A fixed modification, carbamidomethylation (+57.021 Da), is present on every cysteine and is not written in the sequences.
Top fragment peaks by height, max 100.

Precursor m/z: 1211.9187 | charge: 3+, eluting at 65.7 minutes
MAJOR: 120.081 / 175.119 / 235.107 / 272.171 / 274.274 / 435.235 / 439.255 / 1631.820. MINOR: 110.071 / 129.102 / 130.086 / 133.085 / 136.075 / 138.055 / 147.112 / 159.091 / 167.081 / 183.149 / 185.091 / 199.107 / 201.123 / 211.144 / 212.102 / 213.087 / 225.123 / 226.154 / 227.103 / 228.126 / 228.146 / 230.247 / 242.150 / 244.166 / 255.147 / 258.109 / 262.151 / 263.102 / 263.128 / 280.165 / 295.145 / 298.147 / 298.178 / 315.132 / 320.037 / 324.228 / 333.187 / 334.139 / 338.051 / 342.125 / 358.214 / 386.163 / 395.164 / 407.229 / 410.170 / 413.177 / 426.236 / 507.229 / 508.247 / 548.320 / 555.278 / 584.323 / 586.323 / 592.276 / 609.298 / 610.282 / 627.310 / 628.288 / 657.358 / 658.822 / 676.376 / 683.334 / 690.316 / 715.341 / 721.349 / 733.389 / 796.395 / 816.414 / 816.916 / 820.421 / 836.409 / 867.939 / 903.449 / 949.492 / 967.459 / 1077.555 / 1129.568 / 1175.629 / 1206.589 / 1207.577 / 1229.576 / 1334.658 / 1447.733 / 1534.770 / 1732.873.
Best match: DFFPLLDFAYM(+15.99)PNNSLTPSLQEQLCQLYPR (confidence 99%)
Error: +0.6 ppm; Intensity explained: 75%; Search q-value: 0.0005
What each peak is: imm. F 120.08; imm. Y 136.08; internal-PS-H2O 167.08; y1 175.12; internal-PL-CO 183.15; internal-PS 185.09; internal-TP 199.11; internal-SL 201.12; internal-PL 211.14; internal-PN 212.10; a2 235.11; internal-LQ 242.15; y2-NH3 255.15; internal-QE 258.11; b2 263.10; y2 272.17; internal-PSL-H2O 280.17; internal-FF 295.15; internal-PSL 298.18; internal-PLL 324.23; internal-DFA 334.14; internal-FPL 358.21; b3 410.17; internal-PNNS 413.18; internal-PSLQ 426.24; y3 435.24; internal-PLLD 439.26; b4 507.23; y4 548.32; internal-PSLQE 555.28; internal-PLLDF 586.32; internal-PNNSLT 627.31; internal-PLLDFA 657.36; y10-H2O++ 658.82; y5 676.38; internal-PSLQEQ 683.33; b6 733.39; y13++ 816.41; y13++ isotope 816.92; y6 836.41; y7 949.49; y8 1077.56; y19++ 1129.57; y9 1206.59; b10 1229.58; y10 1334.66; y11 1447.73; y12 1534.77; y13 1631.82; y14 1732.87

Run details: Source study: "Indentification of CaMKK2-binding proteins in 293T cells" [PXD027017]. Organism of origin: Homo sapiens. Experimental condition: strain: HEK293T; material: cells; genotype: overexpression of Flag-CaMKK2; treatment: pull-down with bait Flag-CaMKK2; extract: anti-Flag immunoprecipitate. enzyme=trypsin. Recorded with HCD fragmentation (instrument: Q Exactive).